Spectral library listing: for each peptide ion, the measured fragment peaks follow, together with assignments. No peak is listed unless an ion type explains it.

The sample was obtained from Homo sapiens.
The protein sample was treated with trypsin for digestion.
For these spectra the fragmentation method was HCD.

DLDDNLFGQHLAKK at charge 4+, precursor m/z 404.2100
• 110.073 — 11 immonium H
• 120.082 — 86 immonium F
• 129.103 — 41 y1-18
• 130.087 — 22 y1-17
• 147.114 — 30 y1
• 201.125 — 100 a2
• 229.121 — 24 b2
• 231.063 — 9 int(DD)
• 251.152 — 8 int(HL)
• 323.149 — 13 int(GQH)
• 344.148 — 9 b3
• 345.108 — 12 int(DDN)
• 346.249 — 8 y3
• 391.241 — 56 y7^2
• 436.233 — 8 int(GQHL)
• 459.177 — 8 b4
• 459.333 — 10 y4
• 464.776 — 58 y8^2
• 573.218 — 15 b5
• 596.394 — 18 y5
• 686.307 — 8 b6
• 781.478 — 9 y7
ID confidence: 0.90

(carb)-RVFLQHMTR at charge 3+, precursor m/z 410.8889
• 120.081 — 37 immonium F
• 175.119 — 29 y1
• 200.114 — 13 b1
• 259.140 — 9 y2-17
• 269.107 — 11 int(HM)
• 271.188 — 10 a2
• 272.637 — 40 y4^2
• 276.167 — 30 y2
• 299.183 — 27 b2
• 327.661 — 9 y5-18^2
• 328.154 — 8 y5-17^2
• 405.213 — 24 p-17^3
• 407.207 — 100 y3
• 418.256 — 18 a3
• 429.224 — 15 b3-17
• 446.251 — 80 b3
• 527.239 — 10 y4-17
• 531.340 — 31 a4
• 544.266 — 83 y4
• 559.335 — 52 b4
• 655.297 — 30 y5-17
• 659.398 — 14 a5
• 670.368 — 10 b5-17
• 672.324 — 18 y5
• 687.393 — 36 b5
ID confidence: 0.99

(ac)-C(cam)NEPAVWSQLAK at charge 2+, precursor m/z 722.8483
• 129.102 — 25 y1-18
• 147.113 — 22 y1
• 159.092 — 28 immonium W
• 169.097 — 17 int(PA)
• 175.054 — 30 a1
• 216.098 — 13 int(SQ)
• 218.150 — 18 y2
• 226.082 — 38 int(NE-18)
• 244.093 — 16 int(NE)
• 268.166 — 27 int(PAV)
• 299.081 — 32 b2-18
• 300.065 — 17 b2-17
• 317.092 — 37 b2
• 331.235 — 14 y3
• 418.139 — 15 a3
• 428.122 — 12 b3-18
• 429.107 — 16 b3-17
• 446.134 — 39 b3
• 454.244 — 13 int(PAVW)
• 459.296 — 12 y4
• 546.325 — 41 y5
• 669.335 — 13 int(PAVWSQ)
• 732.404 — 63 y6
• 831.473 — 25 y7
• 902.511 — 24 y8
• 999.562 — 100 y9
ID confidence: 0.99

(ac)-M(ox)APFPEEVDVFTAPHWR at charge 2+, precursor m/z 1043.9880
• 169.097 — 10 int(AP)
• 175.119 — 10 y1
• 190.053 — 44 b1
• 217.134 — 46 int(PF-28)
• 245.128 — 12 int(PF)
• 261.091 — 44 b2
• 316.166 — 11 int(APF)
• 356.146 — 24 int(PEE)
• 358.142 — 9 b3
• 455.216 — 8 int(PEEV)
• 471.225 — 10 int(PFPE)
• 570.240 — 24 int(PEEVD)
• 578.279 — 9 y4-17
• 595.310 — 100 y4
• 666.347 — 35 y5
• 669.311 — 13 int(PEEVDV)
• 767.395 — 36 y6
• 791.887 — 85 y13^2
• 865.424 — 11 y14^2
• 913.948 — 29 y15^2
• 914.455 — 78 y7
• 1013.529 — 43 y8
• 1128.560 — 48 y9
• 1227.630 — 12 y10
• 1356.677 — 22 y11
• 1582.761 — 79 y13
ID confidence: 0.99

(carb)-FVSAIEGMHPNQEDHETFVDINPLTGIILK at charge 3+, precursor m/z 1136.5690
• 120.081 — 23 immonium F
• 129.102 — 15 y1-18
• 147.113 — 29 y1
• 163.087 — 59 a1
• 183.149 — 17 int(PL-28)
• 191.082 — 79 b1
• 211.144 — 16 int(PL)
• 260.197 — 24 y2
• 290.150 — 73 b2
• 359.171 — 95 b3-18
• 369.213 — 14 int(PLTG)
• 373.281 — 35 y3
• 377.181 — 35 b3
• 430.208 — 100 b4-18
• 448.219 — 45 b4
• 482.298 — 19 int(PLTGI)
• 543.388 — 28 y5
• 561.304 — 42 b5
• 595.382 — 16 int(PLTGII)
• 644.434 — 26 y6
• 690.346 — 14 b6
• 747.365 — 20 b7
• 854.572 — 66 y8
• 932.896 — 22 b16^2
• 968.613 — 30 y9
• 974.914 — 15 b17-17^2
• 1081.701 — 24 y10
• 1164.007 — 22 b20^2
• 1196.728 — 33 y11
• 1220.537 — 14 b21^2
• 1277.567 — 22 b22^2
• 1295.794 — 24 y12
• 1543.913 — 26 y14
ID confidence: 0.99

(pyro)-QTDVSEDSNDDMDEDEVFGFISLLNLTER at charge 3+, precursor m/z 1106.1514
• 120.081 — 37 immonium F
• 169.097 — 7 int(VS-18)
• 175.119 — 35 y1
• 187.108 — 25 int(VS)
• 195.076 — 34 b2-18
• 199.071 — 5 int(TD-18)
• 201.123 — 5 int(IS)
• 213.087 — 5 b2
• 217.081 — 10 int(TD)
• 227.066 — 6 int(ED-18)
• 245.077 — 12 int(ED)
• 287.134 — 5 y2-17
• 304.161 — 33 y2
• 310.103 — 13 b3-18
• 328.113 — 30 b3
• 332.108 — 7 int(SED)
• 352.165 — 8 int(FGF)
• 387.203 — 5 y3-18
• 399.187 — 100 a4
• 405.209 — 52 y3
• 427.183 — 44 b4
• 496.204 — 15 b5-18
• 514.214 — 23 b5
• 518.292 — 23 y4
• 615.314 — 10 y5-17
• 625.245 — 5 b6-18
• 632.335 — 91 y5
• 745.419 — 70 y6
• 858.505 — 24 y7
• 945.534 — 71 y8
• 1058.620 — 27 y9
• 1205.687 — 8 y10
• 1262.706 — 24 y11
• 1409.776 — 18 y12
ID confidence: 0.99